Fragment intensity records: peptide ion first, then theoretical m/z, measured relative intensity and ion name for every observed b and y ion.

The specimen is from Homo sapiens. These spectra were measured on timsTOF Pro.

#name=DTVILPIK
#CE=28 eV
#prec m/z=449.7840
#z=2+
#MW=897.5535
  m/z (Th)  abundance        Ion
================================
   260.197         98         y2
   357.250        100         y3
   470.334         66         y4
   583.418         96         y5
   682.486         55         y6
   752.455         78         b7

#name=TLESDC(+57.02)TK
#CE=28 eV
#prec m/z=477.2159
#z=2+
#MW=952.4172
  m/z (Th)  abundance        Ion
================================
   408.191         35         y3
   523.218         52         y4
   610.250         28         y5
   739.293        100         y6
   852.377         72         y7

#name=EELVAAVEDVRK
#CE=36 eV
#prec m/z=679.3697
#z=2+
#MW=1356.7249
  m/z (Th)  abundance        Ion
================================
   259.092         30         b2
   372.177        100         b3
   402.282         58         y3
   471.245         40         b4
   517.309         49         y4
   542.282         40         b5
   646.352         78         y5
   712.388         36         b7
   745.420         58         y6
   816.457         99         y7
   887.495         48         y8
   956.457         11         b9
   986.563         14         y9
  1099.647         39        y10

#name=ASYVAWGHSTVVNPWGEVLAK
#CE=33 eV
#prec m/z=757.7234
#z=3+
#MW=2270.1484
  m/z (Th)  abundance        Ion
================================
   322.140         62         b3
   421.208         99         b4
   430.302         45         y4
   450.253         65       y8^2
   492.245         62         b5
   530.746         98      b10^2
   616.366         58         y6
   700.383         74      y13^2
   768.912         57      y14^2
   802.446         50         y7
   899.499        100         y8
   925.981          8      y17^2
   959.437         35         b9
   975.515         62      y18^2
  1013.541        100         y9
  1057.047         50      y19^2
  1060.485         40        b10
  1100.563         46      y20^2
  1112.610         42        y10
  1159.553         49        b11
  1258.621         84        b12
  1372.664          8        b13

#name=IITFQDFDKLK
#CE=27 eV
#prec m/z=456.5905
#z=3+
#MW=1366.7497
  m/z (Th)  abundance        Ion
================================
   388.292         49         y3
   447.240         95       y7^2
   503.319         46         y4
   571.298        100       y9^2
   650.387         47         y5
   765.414         74         y6
   893.473         58         y7
  1040.541         54         y8
  1141.589         33         y9

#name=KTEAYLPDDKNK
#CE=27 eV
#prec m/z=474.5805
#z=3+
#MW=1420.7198
  m/z (Th)  abundance        Ion
================================
   297.150         34       b5^2
   459.732         36       b8^2
   504.278         26         y4
   532.275         31       y9^2
   593.293         27         b5
   619.305         23         y5
   706.377         29         b6
   716.357        100         y6
   918.457         33         b8
   992.505          3         y8

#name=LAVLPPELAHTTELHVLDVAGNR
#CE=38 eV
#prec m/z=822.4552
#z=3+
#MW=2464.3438
  m/z (Th)  abundance        Ion
================================
   516.289         53         y5
   631.316         57         y6
   744.400         65         y7
   816.926         47      y15^2
   843.468         67         y8
   986.516        100      y18^2
  1035.042         92      y19^2
  1091.584         62      y20^2
  1323.702         33        y12

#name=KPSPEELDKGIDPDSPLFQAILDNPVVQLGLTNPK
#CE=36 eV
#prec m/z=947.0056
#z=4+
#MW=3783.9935
  m/z (Th)  abundance        Ion
================================
   572.340         72         y5
   583.351         40      y11^2
   597.822         51      b11^2
   629.362         23         y6
   640.372         55      y12^2
   655.335         63      b12^2
   742.446         16         y7
   754.428         10      y14^2
   761.375         54      b14^2
   804.891         58      b15^2
   870.504        100         y8
   909.960         39      b17^2
   969.573          4         y9
   983.494         61      b18^2
  1083.042         34      b20^2
  1165.694         25        y11
  1279.737         27        y12
  1458.255         21      b27^2
  1507.848          9        y14

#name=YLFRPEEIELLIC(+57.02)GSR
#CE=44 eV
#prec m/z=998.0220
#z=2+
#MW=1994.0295
  m/z (Th)  abundance        Ion
================================
   580.324         77         b4
   592.287        100         y5
   806.420         57         b6
   935.462         49         b7
   947.498         96         y8
  1177.589         60         b9
  1415.720         43        y12

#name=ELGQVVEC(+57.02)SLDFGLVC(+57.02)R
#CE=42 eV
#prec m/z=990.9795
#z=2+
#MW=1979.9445
  m/z (Th)  abundance        Ion
================================
   428.214        100         b4
   527.282         62         b5
   604.324         99         y5
   626.351         89         b6
   866.419         59         y7
  1355.608         26        y11

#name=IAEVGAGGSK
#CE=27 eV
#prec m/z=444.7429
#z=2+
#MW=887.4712
  m/z (Th)  abundance        Ion
================================
   348.188         72         y4
   419.225         62         y5
   476.246         99         y6
   575.315        100         y7
   704.357         81         y8
   775.394         53         y9

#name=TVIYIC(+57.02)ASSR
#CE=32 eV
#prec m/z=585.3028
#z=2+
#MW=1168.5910
  m/z (Th)  abundance        Ion
================================
   201.123         56         b2
   580.251         94         y5
   693.335         21         y6
   856.398         69         y7
   969.482        100         y8

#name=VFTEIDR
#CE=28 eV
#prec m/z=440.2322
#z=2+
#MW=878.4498
  m/z (Th)  abundance        Ion
================================
   348.192        100         b3
   403.230         60         y3
   532.273         98         y4
   633.320         56         y5
   780.389         59         y6